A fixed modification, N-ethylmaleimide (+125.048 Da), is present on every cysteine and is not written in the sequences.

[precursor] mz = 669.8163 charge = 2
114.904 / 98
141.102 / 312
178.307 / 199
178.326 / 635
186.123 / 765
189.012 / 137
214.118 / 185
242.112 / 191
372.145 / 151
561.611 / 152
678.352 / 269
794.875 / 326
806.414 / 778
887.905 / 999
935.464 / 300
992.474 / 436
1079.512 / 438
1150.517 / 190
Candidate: STASGEGAFAAGGAGK
Certainty: 90%
Close rivals: none
Modified residues: none; Molecular formula: C55H87N17O22; Explained intensity: 48%; Bonds covered: 5 of 15; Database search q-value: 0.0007; From protein: Autophagy-related protein 13 (FGENESH: predicted gene_6.489, A0A0K3CKG5); Species: Rhodotorula toruloides; Precursor neutral mass: 1337.618 Da; Order not shown by the fragments: S1-A3, G7-A8, F9-K16
Fragment ions:
114.904 / 98 "?"
141.102 / 312 "?"
178.307 / 199 "?"
178.326 / 635 "?"
186.123 / 765 "y2-H2O"
189.012 / 137 "?"
214.118 / 185 "?"
242.112 / 191 "b3-H2O"
372.145 / 151 "?"
561.611 / 152 "?"
678.352 / 269 "y8"
794.875 / 326 "?"
806.414 / 778 "y10"
887.905 / 999 "?"
935.464 / 300 "y11"
992.474 / 436 "y12"
1079.512 / 438 "y13"
1150.517 / 190 "?"

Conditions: Organisms in this study: Yarrowia lipolytica and Rhodotorula toruloides. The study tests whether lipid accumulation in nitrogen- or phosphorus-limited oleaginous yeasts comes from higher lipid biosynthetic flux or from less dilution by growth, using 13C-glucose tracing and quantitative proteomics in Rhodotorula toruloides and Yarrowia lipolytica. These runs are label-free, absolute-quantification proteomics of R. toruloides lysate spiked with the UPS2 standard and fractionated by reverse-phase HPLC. Conditions of this sample: strain: IFO0880; material: cells; method: label-free data-dependent acquisition, Orbitrap Fusion Lumos. The digesting enzyme was trypsin. Tandem mass spectra were obtained by HCD.